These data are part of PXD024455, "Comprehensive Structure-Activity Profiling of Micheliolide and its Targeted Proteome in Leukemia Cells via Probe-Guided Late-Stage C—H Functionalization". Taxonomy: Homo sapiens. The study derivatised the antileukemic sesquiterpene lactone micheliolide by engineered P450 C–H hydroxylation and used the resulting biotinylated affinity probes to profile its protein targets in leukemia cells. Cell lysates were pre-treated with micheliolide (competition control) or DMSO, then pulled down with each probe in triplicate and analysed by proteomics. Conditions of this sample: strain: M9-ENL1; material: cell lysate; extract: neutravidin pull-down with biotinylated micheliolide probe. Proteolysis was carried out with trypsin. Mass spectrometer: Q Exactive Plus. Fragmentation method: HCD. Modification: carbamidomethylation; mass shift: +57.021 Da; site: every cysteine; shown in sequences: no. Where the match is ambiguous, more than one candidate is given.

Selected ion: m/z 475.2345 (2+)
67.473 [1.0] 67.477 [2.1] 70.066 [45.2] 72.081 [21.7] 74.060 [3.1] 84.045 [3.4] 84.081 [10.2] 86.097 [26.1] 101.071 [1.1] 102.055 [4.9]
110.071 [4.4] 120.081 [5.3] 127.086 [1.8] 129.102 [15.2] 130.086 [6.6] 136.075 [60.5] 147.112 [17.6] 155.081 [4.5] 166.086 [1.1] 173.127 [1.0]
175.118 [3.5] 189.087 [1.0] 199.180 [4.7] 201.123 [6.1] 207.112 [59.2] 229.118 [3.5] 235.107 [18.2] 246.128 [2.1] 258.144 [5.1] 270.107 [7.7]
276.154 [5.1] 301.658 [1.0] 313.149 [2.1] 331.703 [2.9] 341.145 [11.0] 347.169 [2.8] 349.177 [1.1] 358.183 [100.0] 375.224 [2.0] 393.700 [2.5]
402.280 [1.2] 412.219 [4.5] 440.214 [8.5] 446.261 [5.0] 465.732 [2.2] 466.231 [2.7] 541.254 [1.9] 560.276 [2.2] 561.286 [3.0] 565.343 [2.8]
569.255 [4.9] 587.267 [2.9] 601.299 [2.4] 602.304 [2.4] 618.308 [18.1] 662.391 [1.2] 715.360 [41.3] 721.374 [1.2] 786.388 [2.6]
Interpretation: YAPGDAVEK (prob. 99%)
Elemental formula: C42H64N10O15
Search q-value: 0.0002
Precursor neutral mass: 948.454 Da
Order taken from the database: none
Peak annotations:
- y7^2, 358.183
- Y immonium, 136.075
- a2, 207.112
- P immonium, 70.066
- y7, 715.360
- V immonium, 72.081
- b2, 235.107
- y6, 618.308
- y1, 147.112
- y1-H2O, 129.102
- internal-APGD, 341.145
- K-NH3 immonium, 84.081
- internal-PGDAV, 440.214
- internal-PGD, 270.107
- y1-NH3, 130.086
- internal-VE-CO, 201.123
- y2-H2O, 258.144
- y2, 276.154
- y4, 446.261
- internal-PGDAVE, 569.255
- E immonium, 102.055
- internal-PG, 155.081
- internal-VE, 229.118
- E-H2O immonium, 84.045
- y5, 561.286
- p-H2O^2, 466.231
- y8^2, 393.700
- y3, 375.224
- internal-PG-CO, 127.086
- y7-H2O^2, 349.177